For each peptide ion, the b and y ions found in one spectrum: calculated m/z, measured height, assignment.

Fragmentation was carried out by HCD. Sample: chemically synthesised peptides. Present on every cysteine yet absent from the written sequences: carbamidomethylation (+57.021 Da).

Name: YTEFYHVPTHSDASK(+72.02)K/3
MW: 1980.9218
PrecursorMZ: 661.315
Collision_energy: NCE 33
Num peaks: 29
147.113 18 y1
265.118 18 b2
347.229 9 y2
394.161 6 b3
422.712 12 y7²⁺
434.261 5 y3
473.235 2 y8²⁺
505.298 12 y4
521.762 17 y9²⁺
541.229 4 b4
571.296 5 y10²⁺
620.325 10 y5
639.826 9 y11²⁺
704.293 2 b5
707.357 28 y6
721.357 7 y12²⁺
739.323 2 b12²⁺
774.841 1 b13²⁺
794.891 7 y13²⁺
841.352 7 b6
844.416 12 y7
859.413 12 y14²⁺
909.936 7 y15²⁺
940.420 8 b7
945.464 6 y8
1042.516 100 y9
1138.520 2 b9
1141.585 15 y10
1278.644 3 y11

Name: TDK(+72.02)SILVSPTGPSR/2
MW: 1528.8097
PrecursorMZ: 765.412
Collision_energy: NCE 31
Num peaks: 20
175.119 20 y1
217.082 24 b2
262.151 2 y2
359.204 1 y3
416.225 5 y4
417.198 46 b3
457.259 5 y9²⁺
504.230 14 b4
517.273 1 y5
614.326 37 y6
617.314 5 b5
701.358 100 y7
730.398 4 b6
800.426 57 y8
829.467 6 b7
913.510 73 y9
916.499 1 b8
1026.594 27 y10
1113.626 25 y11
1313.742 4 y12

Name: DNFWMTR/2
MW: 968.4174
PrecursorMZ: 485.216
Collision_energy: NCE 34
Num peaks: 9
175.119 32 y1
230.077 59 b2
276.167 23 y2
297.147 1 y4²⁺
377.146 7 b3
407.207 100 y3
593.286 95 y4
740.355 53 y5
854.398 1 y6

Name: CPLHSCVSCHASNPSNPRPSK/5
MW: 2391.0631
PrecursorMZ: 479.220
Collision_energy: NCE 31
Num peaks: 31
147.113 31 y1
234.145 14 y2
254.620 7 b4²⁺
292.679 10 y5²⁺
331.198 10 y3
349.701 3 y6²⁺
371.175 24 b3
378.152 18 b6²⁺
385.535 10 y11³⁺
413.500 16 b10³⁺
427.686 19 b7²⁺
437.179 30 b11³⁺
441.743 64 y8²⁺
466.190 18 b12³⁺
471.202 55 b8²⁺
504.204 41 b13³⁺
542.281 18 y10²⁺
546.599 7 y15³⁺
577.799 4 y11²⁺
584.352 100 y5
595.266 5 b5
599.942 18 y16³⁺
628.953 31 y17³⁺
646.329 5 y12²⁺
698.394 51 y6
712.334 18 y19³⁺
755.803 12 b13²⁺
769.860 19 y14²⁺
785.426 9 y7
882.479 42 y8
1083.554 2 y10

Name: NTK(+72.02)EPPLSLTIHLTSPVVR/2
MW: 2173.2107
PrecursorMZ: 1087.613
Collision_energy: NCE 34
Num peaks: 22
175.119 16 y1
216.098 4 b2
274.187 2 y2
416.214 40 b3
470.309 9 y4
545.257 11 b4
557.341 8 y5
658.388 19 y6
661.893 3 y12²⁺
766.962 13 y14²⁺
771.472 21 y7
815.488 100 y15²⁺
908.531 36 y8
1021.615 16 y9
1122.663 22 y10
1235.747 13 y11
1322.779 24 y12
1403.753 3 b12
1435.863 5 y13
1532.916 26 y14
1629.969 90 y15
1759.011 8 y16

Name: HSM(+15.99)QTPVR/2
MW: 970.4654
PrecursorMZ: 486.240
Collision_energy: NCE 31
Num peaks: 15
175.119 48 y1
225.098 100 b2
274.187 1 y2
301.124 4 b5²⁺
371.240 19 y3
372.134 5 b3
374.195 6 y6²⁺
417.711 3 y7²⁺
472.288 13 y4
500.192 4 b4
600.346 26 y5
601.240 9 b5
747.382 39 y6
797.361 5 b7
834.414 77 y7

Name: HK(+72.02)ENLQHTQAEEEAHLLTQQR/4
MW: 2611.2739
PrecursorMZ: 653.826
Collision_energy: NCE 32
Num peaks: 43
175.119 39 y1
216.122 1 y3²⁺
232.122 7 b5³⁺
291.138 2 b4²⁺
299.175 6 y7³⁺
303.178 3 y2
338.182 41 b2
431.236 12 y3
448.259 49 y7²⁺
467.225 12 b3
480.238 21 b7²⁺
483.778 12 y8²⁺
530.762 14 b8²⁺
532.284 76 y4
548.299 6 y9²⁺
581.268 29 b4
597.631 8 y15³⁺
618.950 53 b15³⁺
630.310 12 b10²⁺
645.368 100 y5
656.645 4 b16³⁺
677.341 19 y11²⁺
694.340 22 b17³⁺
694.352 22 b5
694.831 8 b11²⁺
712.860 7 y12²⁺
758.452 54 y6
759.353 25 b12²⁺
776.889 3 y13²⁺
822.410 30 b6
823.874 44 b13²⁺
825.746 10 y20³⁺
827.413 17 y14²⁺
859.392 49 b14²⁺
895.511 5 y7
895.943 3 y15²⁺
927.922 7 b15²⁺
959.469 8 b7
966.548 3 y8
1091.530 4 b18²⁺
1095.591 7 y9
1224.633 2 y10
1259.613 4 b10

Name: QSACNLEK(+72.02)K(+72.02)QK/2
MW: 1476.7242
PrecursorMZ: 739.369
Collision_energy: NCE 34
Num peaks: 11
147.113 26 y1
216.098 31 b2
275.171 27 y2
287.135 46 b3
459.269 2 y6²⁺
475.287 85 y3
675.404 88 y4
804.446 100 y5
917.530 57 y6
1031.573 64 y7
1331.626 1 b10

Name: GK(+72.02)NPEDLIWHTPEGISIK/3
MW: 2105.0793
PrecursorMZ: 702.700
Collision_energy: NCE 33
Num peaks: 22
147.113 40 y1
258.145 100 b2
260.197 9 y2
347.229 48 y3
372.188 31 b3
460.313 12 y4
491.272 4 y9²⁺
517.334 13 y5
584.311 11 y10²⁺
646.377 10 y6
682.336 5 b11²⁺
697.396 6 y12²⁺
743.430 69 y7
754.909 5 y13²⁺
819.430 6 y14²⁺
844.477 49 y8
867.957 46 y15²⁺
924.978 17 y16²⁺
981.536 37 y9
1167.616 54 y10
1280.700 12 y11
1393.784 5 y12

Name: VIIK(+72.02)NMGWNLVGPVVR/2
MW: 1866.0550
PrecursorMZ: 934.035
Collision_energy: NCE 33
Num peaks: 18
175.119 27 y1
213.160 57 b2
274.187 10 y2
326.244 6 b3
470.309 20 y4
526.360 10 b4
527.330 98 y5
626.398 29 y6
640.403 3 b5
739.482 20 y7
771.443 8 b6
853.525 50 y8
1039.605 28 y9
1096.626 100 y10
1227.667 46 y11
1341.710 82 y12
1541.826 39 y13
1654.910 17 y14

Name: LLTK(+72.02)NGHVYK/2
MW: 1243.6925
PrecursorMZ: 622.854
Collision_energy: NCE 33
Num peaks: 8
147.113 51 y1
227.175 100 b2
302.166 27 y5²⁺
310.176 82 y2
328.223 14 b3
409.245 26 y3
546.303 19 y4
603.325 70 y5

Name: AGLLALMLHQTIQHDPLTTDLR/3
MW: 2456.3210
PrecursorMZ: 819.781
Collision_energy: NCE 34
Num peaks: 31
129.066 3 b2
175.119 14 y1
242.150 40 b3
288.203 75 y2
355.234 10 b4
426.271 16 b5
534.278 3 y9²⁺
539.355 5 b6
605.325 6 y5
670.396 5 b7
705.373 3 y12²⁺
718.409 4 y6
769.402 3 y13²⁺
815.462 100 y7
821.940 7 b15²⁺
837.932 13 y14²⁺
894.474 9 y15²⁺
930.489 18 y8
959.994 10 y16²⁺
1016.536 16 y17²⁺
1048.597 4 b10
1052.054 16 y18²⁺
1067.548 17 y9
1108.596 4 y19²⁺
1149.645 7 b11
1195.607 10 y10
1262.729 4 b12
1308.691 4 y11
1390.787 7 b13
1409.738 11 y12
1537.797 6 y13